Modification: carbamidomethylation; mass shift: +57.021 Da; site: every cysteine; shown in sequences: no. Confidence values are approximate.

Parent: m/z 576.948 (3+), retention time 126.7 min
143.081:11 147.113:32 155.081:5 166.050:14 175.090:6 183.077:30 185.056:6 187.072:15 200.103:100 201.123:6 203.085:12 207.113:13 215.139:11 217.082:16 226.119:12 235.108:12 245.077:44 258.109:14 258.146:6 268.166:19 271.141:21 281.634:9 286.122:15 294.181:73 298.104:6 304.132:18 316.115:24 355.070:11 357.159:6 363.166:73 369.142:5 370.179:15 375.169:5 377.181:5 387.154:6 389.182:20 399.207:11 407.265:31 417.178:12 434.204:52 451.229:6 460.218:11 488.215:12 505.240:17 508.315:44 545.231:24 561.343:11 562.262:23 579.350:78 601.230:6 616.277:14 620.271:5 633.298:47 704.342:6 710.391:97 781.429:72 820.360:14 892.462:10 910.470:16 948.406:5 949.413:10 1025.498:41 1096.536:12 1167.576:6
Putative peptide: AQYAQAADEAMATLFK, 0.99
Explained intensity: 83%
Protein: Mannose-6-phosphate isomerase (manA, Q6MJ64)
Location: 314-329
Species: Bdellovibrio bacteriovorus
Measured neutral mass: 1727.822 Da
Stretches of unproven order: A1-Q2
Labelled peaks: 147.113 (y1); 294.181 (y2); 407.265 (y3); 508.315 (y4); 579.350 (y5); 710.391 (y6); 781.429 (y7); 910.470 (y8); 1025.498 (y9); 1096.536 (y10); 1167.576 (y11); 200.103 (b2); 363.166 (b3); 434.204 (b4); 562.262 (b5); 633.298 (b6); 704.342 (b7); 948.406 (b9); 561.343 (y5-H2O); 892.462 (y8-H2O); 183.077 (b2-NH3); 417.178 (b4-NH3); 545.231 (b5-NH3); 616.277 (b6-NH3); 143.081 (internal AA); 175.090 (internal AM-CO); 187.072 (internal AD); 203.085 (internal AM); 207.113 (internal YA-CO); 215.139 (internal TL); 217.082 (internal DE-CO); 235.108 (internal YA); 245.077 (internal DE); 258.109 (internal AAD); 271.141 (internal AQA); 286.122 (internal MAT-H2O); 298.104 (internal ADE-H2O); 304.132 (internal MAT); 316.115 (internal ADE); 375.169 (internal AMAT); 387.154 (internal AADE)

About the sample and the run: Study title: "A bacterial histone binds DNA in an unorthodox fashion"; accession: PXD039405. Sample details: organism: Bdellovibrio bacteriovorus; material: cells; extract: whole cell extract; method: Q Exactive, HCD, 120 min gradient. The protease here was trypsin. The experiment used HCD for fragmentation.